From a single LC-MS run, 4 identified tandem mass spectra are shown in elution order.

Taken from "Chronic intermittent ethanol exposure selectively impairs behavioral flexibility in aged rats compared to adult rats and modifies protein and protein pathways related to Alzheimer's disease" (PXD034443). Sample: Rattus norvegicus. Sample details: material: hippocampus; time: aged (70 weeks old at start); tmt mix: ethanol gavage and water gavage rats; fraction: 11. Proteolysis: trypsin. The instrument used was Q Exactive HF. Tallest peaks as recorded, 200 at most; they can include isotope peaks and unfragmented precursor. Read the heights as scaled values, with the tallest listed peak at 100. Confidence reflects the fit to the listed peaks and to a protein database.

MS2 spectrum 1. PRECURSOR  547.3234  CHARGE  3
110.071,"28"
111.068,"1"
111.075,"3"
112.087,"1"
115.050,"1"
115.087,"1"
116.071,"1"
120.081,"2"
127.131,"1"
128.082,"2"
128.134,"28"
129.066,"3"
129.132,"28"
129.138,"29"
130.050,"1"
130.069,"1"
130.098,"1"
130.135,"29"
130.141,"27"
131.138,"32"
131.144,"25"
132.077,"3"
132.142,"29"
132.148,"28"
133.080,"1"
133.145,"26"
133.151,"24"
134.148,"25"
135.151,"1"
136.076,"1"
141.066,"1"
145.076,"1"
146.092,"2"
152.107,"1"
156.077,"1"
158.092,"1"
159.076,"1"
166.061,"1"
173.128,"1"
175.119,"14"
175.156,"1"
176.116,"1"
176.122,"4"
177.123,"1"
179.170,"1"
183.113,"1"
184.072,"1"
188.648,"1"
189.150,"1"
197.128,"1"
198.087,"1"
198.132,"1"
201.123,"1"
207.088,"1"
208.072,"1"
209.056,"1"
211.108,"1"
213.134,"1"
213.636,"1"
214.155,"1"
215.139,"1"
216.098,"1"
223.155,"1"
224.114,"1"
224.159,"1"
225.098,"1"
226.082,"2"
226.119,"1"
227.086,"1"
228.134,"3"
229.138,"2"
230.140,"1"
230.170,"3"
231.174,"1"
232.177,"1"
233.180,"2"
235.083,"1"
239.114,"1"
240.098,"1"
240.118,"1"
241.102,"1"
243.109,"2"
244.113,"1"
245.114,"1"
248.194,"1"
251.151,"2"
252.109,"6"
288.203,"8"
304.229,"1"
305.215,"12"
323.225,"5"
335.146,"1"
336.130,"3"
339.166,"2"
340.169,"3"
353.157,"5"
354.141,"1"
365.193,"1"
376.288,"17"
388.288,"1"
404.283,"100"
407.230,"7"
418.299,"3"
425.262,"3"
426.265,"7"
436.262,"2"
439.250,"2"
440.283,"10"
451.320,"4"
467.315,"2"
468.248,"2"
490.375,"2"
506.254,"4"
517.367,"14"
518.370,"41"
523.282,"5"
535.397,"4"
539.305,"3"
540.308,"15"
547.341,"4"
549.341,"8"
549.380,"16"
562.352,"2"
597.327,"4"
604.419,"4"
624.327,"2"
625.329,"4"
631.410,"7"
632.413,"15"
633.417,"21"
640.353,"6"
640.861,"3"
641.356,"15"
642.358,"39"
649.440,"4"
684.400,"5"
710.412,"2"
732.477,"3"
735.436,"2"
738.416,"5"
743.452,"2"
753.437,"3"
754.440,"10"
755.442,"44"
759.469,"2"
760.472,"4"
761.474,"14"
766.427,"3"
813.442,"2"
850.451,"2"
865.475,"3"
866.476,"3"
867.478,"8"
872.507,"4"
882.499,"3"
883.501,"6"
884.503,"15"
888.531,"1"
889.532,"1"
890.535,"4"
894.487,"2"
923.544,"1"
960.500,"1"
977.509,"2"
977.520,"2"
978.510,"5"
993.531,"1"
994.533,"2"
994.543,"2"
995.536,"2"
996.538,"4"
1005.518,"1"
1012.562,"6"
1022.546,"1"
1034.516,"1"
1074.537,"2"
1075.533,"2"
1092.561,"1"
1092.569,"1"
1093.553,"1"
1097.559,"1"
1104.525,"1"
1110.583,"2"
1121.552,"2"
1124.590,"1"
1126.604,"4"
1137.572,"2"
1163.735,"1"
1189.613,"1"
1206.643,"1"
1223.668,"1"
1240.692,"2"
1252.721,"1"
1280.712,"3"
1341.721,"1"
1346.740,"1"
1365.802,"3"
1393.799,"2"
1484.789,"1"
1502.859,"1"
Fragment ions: 175.119 (y1+ +R), 288.203 (y2+ +I), 425.262 (y3+ +H), 213.134 (y3++), 539.305 (y4+ +N), 640.353 (y5+ +T), 753.437 (y6+ +L), 404.283 (b1+ +[TMTpro]-V), 517.367 (b2+ +L), 631.410 (b3+ +N), 759.469 (b4+ +Q), 158.092 (y1-NH3+), 376.288 (a1+), 335.146 (internal TNH-H2O), 353.157 (internal TNH), 365.193 (internal NHI), 110.071 (imm H), 112.087 (imm R-NH3), 305.215 (whole tag), 127.131 (reporter), 128.134 (reporter), 129.132 (reporter), 129.138 (reporter), 130.135 (reporter), 130.141 (reporter), 131.138 (reporter), 131.144 (reporter), 132.142 (reporter), 132.148 (reporter), 133.145 (reporter), 133.151 (reporter), 134.148 (reporter), 135.151 (reporter), 111.075 (imm H isotope), 176.122 (y1+ isotope), 177.123 (y1+ 2nd isotope)
Match: [TMTpro]-VLNQQLTNHIR, 99%
PTMs: a TMTpro tag on the N-terminus; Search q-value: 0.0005

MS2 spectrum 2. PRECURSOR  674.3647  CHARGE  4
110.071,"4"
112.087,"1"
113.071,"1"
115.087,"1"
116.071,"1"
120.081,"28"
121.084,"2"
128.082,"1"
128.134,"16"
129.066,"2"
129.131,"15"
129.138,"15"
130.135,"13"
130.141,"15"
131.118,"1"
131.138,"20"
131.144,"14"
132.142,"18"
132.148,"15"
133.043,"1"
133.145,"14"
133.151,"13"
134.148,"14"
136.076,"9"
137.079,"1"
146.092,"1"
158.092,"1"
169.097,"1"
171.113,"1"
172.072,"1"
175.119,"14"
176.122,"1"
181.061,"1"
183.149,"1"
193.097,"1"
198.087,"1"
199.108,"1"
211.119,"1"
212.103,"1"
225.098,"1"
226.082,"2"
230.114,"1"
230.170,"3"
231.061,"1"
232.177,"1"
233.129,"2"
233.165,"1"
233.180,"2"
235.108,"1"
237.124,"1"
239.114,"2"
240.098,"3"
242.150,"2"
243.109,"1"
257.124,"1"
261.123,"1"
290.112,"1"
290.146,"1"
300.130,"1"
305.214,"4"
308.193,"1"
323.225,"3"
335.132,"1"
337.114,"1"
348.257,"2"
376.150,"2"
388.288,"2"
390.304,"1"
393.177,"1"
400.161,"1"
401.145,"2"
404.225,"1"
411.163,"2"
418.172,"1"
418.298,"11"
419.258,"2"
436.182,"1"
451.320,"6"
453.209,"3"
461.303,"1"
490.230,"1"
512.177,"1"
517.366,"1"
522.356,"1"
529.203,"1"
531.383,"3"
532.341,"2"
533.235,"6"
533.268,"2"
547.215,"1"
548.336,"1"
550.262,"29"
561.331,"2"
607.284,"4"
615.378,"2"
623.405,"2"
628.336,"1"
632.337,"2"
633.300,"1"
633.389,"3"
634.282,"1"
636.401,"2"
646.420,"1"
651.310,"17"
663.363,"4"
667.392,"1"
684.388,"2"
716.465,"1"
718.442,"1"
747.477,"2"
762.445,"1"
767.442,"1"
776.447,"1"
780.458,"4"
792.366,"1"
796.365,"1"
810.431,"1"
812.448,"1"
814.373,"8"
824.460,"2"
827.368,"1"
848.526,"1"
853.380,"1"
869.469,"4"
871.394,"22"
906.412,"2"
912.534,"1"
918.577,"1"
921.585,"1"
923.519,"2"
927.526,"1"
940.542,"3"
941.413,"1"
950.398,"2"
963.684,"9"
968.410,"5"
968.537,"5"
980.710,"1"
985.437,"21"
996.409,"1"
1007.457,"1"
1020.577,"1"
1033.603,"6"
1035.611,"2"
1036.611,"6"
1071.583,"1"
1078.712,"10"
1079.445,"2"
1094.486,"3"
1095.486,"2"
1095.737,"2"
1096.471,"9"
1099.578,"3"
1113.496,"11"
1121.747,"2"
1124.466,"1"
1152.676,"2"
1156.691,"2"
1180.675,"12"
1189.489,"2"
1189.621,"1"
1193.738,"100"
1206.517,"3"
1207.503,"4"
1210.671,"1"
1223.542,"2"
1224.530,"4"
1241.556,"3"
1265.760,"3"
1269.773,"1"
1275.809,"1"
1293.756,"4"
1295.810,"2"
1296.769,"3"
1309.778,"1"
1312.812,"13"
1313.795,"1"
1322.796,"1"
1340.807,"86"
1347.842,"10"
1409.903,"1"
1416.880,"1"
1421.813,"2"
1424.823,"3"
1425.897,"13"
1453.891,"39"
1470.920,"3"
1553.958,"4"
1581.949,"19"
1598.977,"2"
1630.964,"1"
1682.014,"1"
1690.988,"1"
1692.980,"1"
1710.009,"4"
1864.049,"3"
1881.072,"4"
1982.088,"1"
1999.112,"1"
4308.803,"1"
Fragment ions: 175.119 (y1+ +R), 290.146 (y2+ +D), 453.209 (y3+ +Y), 550.262 (y4+ +P), 651.310 (y5+ +T), 814.373 (y6+ +Y), 871.394 (y7+ +G), 985.437 (y8+ +N), 1113.496 (y9+ +Q), 1241.556 (y10+ +Q), 418.298 (b1+ +[TMTpro]-L), 531.383 (b2+ +I), 963.684 (b3+ +K[TMTpro]), 1078.712 (b4+ +D), 1193.738 (b5+ +D), 1340.807 (b6+ +F), 1453.891 (b7+ +L), 1581.949 (b8+ +Q), 1710.009 (b9+ +Q), 912.534 (b10++ +N), 1881.072 (b11+ +G), 158.092 (y1-NH3+), 436.182 (y3-NH3+), 533.235 (y4-NH3+), 633.300 (y5-H2O+), 634.282 (y5-NH3+), 796.365 (y6-H2O+), 853.380 (y7-H2O+), 968.410 (y8-NH3+), 1096.471 (y9-NH3+), 1223.542 (y10-H2O+), 1224.530 (y10-NH3+), 1322.796 (b6-H2O+), 718.442 (b7-H2O++), 1692.980 (b9-NH3+), 1864.049 (b11-NH3+), 390.304 (a1+), 1312.812 (a6+), 1425.897 (a7+), 1553.958 (a8+), 1682.014 (a9+), 171.113 (internal TP-CO), 172.072 (internal NG), 199.108 (internal TP), 231.061 (internal DD), 233.129 (internal PY-CO), 242.150 (internal LQ), 243.109 (internal QN), 257.124 (internal QQ), 261.123 (internal PY), 300.130 (internal QNG), 376.150 (internal PYD), 548.336 (internal K[TMTpro]D), 663.363 (internal K[TMTpro]DD), 776.447 (internal IK[TMTpro]DD), 810.431 (internal K[TMTpro]DDF), 112.087 (imm R-NH3), 120.081 (imm F), 136.076 (imm Y), 305.214 (whole tag), 128.134 (reporter), 129.131 (reporter), 129.138 (reporter), 130.135 (reporter), 130.141 (reporter), 131.138 (reporter), 131.144 (reporter), 132.142 (reporter), 132.148 (reporter), 133.145 (reporter), 133.151 (reporter), 134.148 (reporter), 121.084 (imm F isotope), 137.079 (imm Y isotope), 176.122 (y1+ isotope)
Match: [TMTpro]-LIK[TMTpro]DDFLQQNGYTPYDR, 99%
PTMs: a TMTpro tag on the N-terminus and a TMTpro tag on K3; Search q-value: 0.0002; Protein: V-type proton ATPase catalytic subunit A (Atp6v1a, A0A1W2Q641); Protein positions: 560-576

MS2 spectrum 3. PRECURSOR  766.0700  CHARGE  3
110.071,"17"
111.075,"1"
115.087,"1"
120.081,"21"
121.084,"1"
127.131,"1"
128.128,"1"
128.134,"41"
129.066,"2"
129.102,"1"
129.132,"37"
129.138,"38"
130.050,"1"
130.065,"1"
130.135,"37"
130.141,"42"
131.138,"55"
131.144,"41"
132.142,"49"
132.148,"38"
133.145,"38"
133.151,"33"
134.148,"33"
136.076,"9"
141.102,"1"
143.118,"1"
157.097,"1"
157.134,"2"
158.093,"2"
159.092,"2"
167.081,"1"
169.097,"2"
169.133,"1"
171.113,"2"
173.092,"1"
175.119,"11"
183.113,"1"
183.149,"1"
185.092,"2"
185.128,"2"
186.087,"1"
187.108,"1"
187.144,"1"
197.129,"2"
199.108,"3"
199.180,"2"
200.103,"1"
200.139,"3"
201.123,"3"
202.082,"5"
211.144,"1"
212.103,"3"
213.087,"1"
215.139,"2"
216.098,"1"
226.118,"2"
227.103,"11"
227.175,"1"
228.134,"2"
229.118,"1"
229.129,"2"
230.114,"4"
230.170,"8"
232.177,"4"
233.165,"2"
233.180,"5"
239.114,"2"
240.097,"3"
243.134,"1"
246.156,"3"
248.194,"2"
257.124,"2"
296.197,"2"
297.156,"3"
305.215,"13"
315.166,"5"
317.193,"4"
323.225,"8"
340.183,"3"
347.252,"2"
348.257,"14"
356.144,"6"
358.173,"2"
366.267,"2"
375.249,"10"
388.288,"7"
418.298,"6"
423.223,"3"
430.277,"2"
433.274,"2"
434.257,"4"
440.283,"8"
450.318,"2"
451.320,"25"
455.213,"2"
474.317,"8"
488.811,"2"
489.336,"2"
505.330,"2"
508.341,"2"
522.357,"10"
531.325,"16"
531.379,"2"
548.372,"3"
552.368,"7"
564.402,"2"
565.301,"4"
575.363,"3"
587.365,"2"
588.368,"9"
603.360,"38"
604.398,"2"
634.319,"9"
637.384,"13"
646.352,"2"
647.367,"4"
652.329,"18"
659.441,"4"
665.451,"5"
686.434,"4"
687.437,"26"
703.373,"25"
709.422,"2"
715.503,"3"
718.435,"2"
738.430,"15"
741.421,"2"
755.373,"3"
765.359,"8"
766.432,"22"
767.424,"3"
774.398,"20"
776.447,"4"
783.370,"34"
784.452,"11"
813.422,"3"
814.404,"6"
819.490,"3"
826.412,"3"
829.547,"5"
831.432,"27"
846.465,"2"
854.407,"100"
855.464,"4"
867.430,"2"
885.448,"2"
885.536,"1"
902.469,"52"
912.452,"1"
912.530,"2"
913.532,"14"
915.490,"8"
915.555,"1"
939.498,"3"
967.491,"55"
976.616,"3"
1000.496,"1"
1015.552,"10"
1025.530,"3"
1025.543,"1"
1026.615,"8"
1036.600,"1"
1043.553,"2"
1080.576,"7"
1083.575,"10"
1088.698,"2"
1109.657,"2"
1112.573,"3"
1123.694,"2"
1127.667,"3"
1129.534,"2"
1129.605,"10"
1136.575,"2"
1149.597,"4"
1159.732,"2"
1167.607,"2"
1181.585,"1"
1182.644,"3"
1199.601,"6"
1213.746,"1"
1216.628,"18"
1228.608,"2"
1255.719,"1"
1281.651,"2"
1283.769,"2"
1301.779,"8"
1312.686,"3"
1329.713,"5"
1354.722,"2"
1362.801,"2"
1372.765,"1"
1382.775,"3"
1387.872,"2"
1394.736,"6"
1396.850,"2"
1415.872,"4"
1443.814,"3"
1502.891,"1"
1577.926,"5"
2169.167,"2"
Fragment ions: 175.119 (y1+ +R), 246.156 (y2+ +A), 317.193 (y3+ +A), 430.277 (y4+ +L), 531.325 (y5+ +T), 646.352 (y6+ +D), 703.373 (y7+ +G), 831.432 (y8+ +Q), 902.469 (y9+ +A), 1015.552 (y10+ +L), 1129.605 (y11+ +N), 1216.628 (y12+ +S), 1329.713 (y13+ +L), 434.257 (b1+ +[TMTpro]-E), 565.301 (b2+ +M), 652.329 (b3+ +S), 783.370 (b4+ +M), 854.407 (b5+ +A), 967.491 (b6+ +L), 1080.576 (b7+ +L), 1167.607 (b8+ +S), 1281.651 (b9+ +N), 1394.736 (b10+ +L), 158.093 (y1-NH3+), 229.129 (y2-NH3+), 315.166 (y6-NH3++), 813.422 (y8-H2O+), 814.404 (y8-NH3+), 885.448 (y9-NH3+), 1112.573 (y11-NH3+), 1199.601 (y12-NH3+), 1312.686 (y13-NH3+), 634.319 (b3-H2O+), 1149.597 (b8-H2O+), 755.373 (a4+), 826.412 (a5+), 939.498 (a6+), 157.134 (internal AL-CO), 183.113 (internal LS-H2O), 185.128 (internal AL), 186.087 (internal QG), 187.144 (internal TL-CO), 197.129 (internal TL-H2O), 199.180 (internal LL-CO), 200.103 (internal AQ), 200.139 (internal NL-CO), 201.123 (internal LS), 202.082 (internal SN), 215.139 (internal TL), 227.175 (internal LL), 228.134 (internal NL), 257.124 (internal AQG), 305.215 (whole tag), 127.131 (reporter), 128.128 (reporter), 128.134 (reporter), 129.132 (reporter), 129.138 (reporter), 130.135 (reporter), 130.141 (reporter), 131.138 (reporter), 131.144 (reporter), 132.142 (reporter), 132.148 (reporter), 133.145 (reporter), 133.151 (reporter), 134.148 (reporter)
Match: [TMTpro]-EMSMALLSNLAQGDTLAAR, 99%
PTMs: a TMTpro tag on the N-terminus; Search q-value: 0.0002

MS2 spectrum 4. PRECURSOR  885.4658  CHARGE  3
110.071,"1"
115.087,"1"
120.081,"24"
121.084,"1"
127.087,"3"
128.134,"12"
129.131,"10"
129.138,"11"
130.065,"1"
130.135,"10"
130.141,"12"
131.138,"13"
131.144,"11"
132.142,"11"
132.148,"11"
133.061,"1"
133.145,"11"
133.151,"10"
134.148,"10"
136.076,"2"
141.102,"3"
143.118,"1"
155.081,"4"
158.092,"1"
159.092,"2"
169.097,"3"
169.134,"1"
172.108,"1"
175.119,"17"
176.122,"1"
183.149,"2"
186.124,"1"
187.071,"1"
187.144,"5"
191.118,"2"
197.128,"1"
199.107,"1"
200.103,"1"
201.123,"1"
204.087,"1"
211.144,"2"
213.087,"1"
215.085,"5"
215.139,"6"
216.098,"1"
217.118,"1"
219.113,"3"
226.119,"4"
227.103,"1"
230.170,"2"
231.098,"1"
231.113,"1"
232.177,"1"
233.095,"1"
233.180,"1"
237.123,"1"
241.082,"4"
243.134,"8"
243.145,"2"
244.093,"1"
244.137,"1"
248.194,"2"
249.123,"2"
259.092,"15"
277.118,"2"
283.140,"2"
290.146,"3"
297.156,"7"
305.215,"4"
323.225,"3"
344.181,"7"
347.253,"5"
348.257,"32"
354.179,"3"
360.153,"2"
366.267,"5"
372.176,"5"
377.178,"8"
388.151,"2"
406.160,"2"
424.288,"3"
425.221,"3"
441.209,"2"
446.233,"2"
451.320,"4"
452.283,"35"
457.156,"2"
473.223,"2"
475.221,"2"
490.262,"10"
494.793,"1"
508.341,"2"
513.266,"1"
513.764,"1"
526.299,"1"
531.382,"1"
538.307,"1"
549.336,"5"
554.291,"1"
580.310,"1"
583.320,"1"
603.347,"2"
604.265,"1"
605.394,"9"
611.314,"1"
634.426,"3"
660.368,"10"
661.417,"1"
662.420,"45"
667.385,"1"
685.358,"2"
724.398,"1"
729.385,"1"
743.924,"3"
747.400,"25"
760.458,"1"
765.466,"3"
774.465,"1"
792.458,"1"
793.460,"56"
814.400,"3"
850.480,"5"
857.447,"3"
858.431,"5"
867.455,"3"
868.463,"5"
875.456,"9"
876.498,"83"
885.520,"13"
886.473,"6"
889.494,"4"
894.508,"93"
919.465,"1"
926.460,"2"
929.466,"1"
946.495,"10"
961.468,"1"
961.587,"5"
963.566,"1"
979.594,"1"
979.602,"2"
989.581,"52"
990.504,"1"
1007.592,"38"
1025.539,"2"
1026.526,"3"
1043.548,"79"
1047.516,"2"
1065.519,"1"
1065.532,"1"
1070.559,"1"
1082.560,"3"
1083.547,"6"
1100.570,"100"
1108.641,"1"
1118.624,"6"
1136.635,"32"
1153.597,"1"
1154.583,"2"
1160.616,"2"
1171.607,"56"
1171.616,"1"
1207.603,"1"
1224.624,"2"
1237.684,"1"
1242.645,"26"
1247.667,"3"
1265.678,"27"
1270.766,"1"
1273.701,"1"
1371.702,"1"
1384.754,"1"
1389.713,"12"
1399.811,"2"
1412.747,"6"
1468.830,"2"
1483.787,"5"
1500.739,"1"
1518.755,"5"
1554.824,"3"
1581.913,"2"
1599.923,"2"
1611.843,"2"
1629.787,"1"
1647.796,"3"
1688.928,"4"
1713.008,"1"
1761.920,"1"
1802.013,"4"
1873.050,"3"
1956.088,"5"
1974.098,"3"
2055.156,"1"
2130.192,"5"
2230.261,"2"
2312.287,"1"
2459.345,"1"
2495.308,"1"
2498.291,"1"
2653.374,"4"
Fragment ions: 175.119 (y1+ +R), 290.146 (y2+ +D), 377.178 (y3+ +S), 490.262 (y4+ +L), 603.347 (y5+ +I), 660.368 (y6+ +G), 747.400 (y7+ +S), 875.456 (y8+ +Q), 946.495 (y9+ +A), 1043.548 (y10+ +P), 1100.570 (y11+ +G), 1171.607 (y12+ +A), 1242.645 (y13+ +A), 1389.713 (y14+ +F), 1518.755 (y15+ +E), 1647.796 (y16+ +E), 452.283 (b1+ +[TMTpro]-F), 549.336 (b2+ +P), 662.420 (b3+ +L), 793.460 (b4+ +M), 894.508 (b5+ +T), 1007.592 (b6+ +I), 1136.635 (b7+ +E), 1265.678 (b8+ +E), 1412.747 (b9+ +F), 1483.787 (b10+ +A), 1554.824 (b11+ +A), 1611.843 (b12+ +G), 158.092 (y1-NH3+), 360.153 (y3-NH3+), 237.123 (y4-NH3++), 729.385 (y7-H2O+), 857.447 (y8-H2O+), 858.431 (y8-NH3+), 929.466 (y9-NH3+), 1025.539 (y10-H2O+), 1026.526 (y10-NH3+), 1082.560 (y11-H2O+), 1083.547 (y11-NH3+), 1153.597 (y12-H2O+), 1154.583 (y12-NH3+), 1224.624 (y13-H2O+), 1371.702 (y14-H2O+), 1500.739 (y15-H2O+), 1629.787 (y16-H2O+), 876.498 (b5-H2O+), 989.581 (b6-H2O+), 1118.624 (b7-H2O+), 1247.667 (b8-H2O+), 1761.920 (b14-H2O+), 424.288 (a1+), 634.426 (a3+), 765.466 (a4+), 979.594 (a6+), 1108.641 (a7+), 1237.684 (a8+), 1384.754 (a9+), 127.087 (internal GP-CO), 141.102 (internal PA-CO), 155.081 (internal GP), 169.097 (internal PA), 172.108 (internal AQ-CO), 183.149 (internal PL-CO), 187.144 (internal TI-CO), 191.118 (internal FA-CO), 197.128 (internal TI-H2O), 200.103 (internal AQ), 201.123 (internal LS), 211.144 (internal PL), 215.085 (internal MT-H2O), 215.139 (internal TI), 216.098 (internal QS), 219.113 (internal FA), 226.119 (internal AGP), 231.098 (internal EE-CO), 233.095 (internal MT), 241.082 (internal EE-H2O), 243.134 (internal IE), 249.123 (internal EF-CO), 259.092 (internal EE), 277.118 (internal EF), 297.156 (internal PAQ), 344.181 (internal TIE), 354.179 (internal GPAQ), 372.176 (internal IEE), 388.151 (internal EEF-H2O), 406.160 (internal EEF), 441.209 (internal PAQSG), 473.223 (internal TIEE), 475.221 (internal MTIE), 554.291 (internal PAQSGI), 685.358 (internal PLMTIE), 120.081 (imm F), 305.215 (whole tag), 128.134 (reporter), 129.131 (reporter), 129.138 (reporter), 130.135 (reporter), 130.141 (reporter), 131.138 (reporter), 131.144 (reporter), 132.142 (reporter), 132.148 (reporter), 133.145 (reporter), 133.151 (reporter), 134.148 (reporter), 121.084 (imm F isotope), 176.122 (y1+ isotope), 244.137 (internal IE isotope)
Match: [TMTpro]-FPLMTIEEFAAGPAQSGILSDR, 99%
PTMs: a TMTpro tag on the N-terminus; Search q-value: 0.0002